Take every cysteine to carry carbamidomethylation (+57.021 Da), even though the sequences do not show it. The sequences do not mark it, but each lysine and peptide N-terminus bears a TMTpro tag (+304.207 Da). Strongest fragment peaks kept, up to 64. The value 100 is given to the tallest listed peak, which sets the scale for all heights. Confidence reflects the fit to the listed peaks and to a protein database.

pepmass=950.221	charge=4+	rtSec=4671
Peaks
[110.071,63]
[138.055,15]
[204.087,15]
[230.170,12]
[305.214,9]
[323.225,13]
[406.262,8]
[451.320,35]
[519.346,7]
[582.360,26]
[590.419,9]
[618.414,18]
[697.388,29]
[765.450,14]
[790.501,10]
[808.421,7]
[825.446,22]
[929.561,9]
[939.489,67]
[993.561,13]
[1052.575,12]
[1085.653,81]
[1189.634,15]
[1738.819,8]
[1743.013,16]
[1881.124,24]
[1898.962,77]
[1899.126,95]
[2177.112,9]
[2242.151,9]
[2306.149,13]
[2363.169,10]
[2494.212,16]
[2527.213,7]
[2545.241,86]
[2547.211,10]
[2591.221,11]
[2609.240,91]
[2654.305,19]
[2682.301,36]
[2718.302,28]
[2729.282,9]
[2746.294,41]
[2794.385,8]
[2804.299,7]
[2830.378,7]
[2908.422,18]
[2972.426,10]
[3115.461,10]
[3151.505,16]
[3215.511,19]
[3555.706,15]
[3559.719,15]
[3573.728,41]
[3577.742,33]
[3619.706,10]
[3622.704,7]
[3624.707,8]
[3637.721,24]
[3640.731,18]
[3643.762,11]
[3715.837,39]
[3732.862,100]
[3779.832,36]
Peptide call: TLVM(ox)LDEQGEQLDRVEEGMN(deam)HINQDMK
How sure: 0.95
Alternatives: none in contention
Monoisotopic mass: 3796.8567 Da
Matched intensity: 47%
Bonds covered: 16 of 26
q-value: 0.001
Measured neutral mass: 3796.855 Da
Order not fixed by the main ion series: L5-D6, E7-E16
Peak identities: 451.320 -> y1+ +K | 582.360 -> y2+ +M | 697.388 -> y3+ +D | 825.446 -> y4+ +Q | 939.489 -> y5+ +N | 1052.575 -> y6+ +I | 1189.634 -> y7+ +H | 406.262 -> b1+ +T | 519.346 -> b2+ +L | 618.414 -> b3+ +V | 765.450 -> b4+ +M(ox) | 993.561 -> b6+ +LD | 2177.112 -> b16+ | 2306.149 -> b17+ +E | 2363.169 -> b18+ +G | 2494.212 -> b19+ +M | 2609.240 -> b20+ +N(deam) | 2746.294 -> b21+ +H | 808.421 -> y4-NH3+ | 3215.511 -> y25-CH4SO+ | 929.561 -> b6-CH4SO+ | 2242.151 -> b17-CH4SO+ | 2545.241 -> b20-CH4SO+ | 2591.221 -> b20-H2O+ | 2682.301 -> b21-CH4SO+ | 2729.282 -> b21-NH3+ | 590.419 -> a3+ | 2718.302 -> a21+ | 110.071 -> imm(H) | 305.214 -> intact tag

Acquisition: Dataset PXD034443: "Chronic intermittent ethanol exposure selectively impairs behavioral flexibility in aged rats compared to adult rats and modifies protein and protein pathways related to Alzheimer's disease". The analysed material came from Rattus norvegicus. Sample details: material: hippocampus; time: young adult (8 weeks old at start); tmt mix: ethanol gavage and water gavage rats; fraction: 13. Digest: trypsin. MS/MS acquired on Q Exactive HF.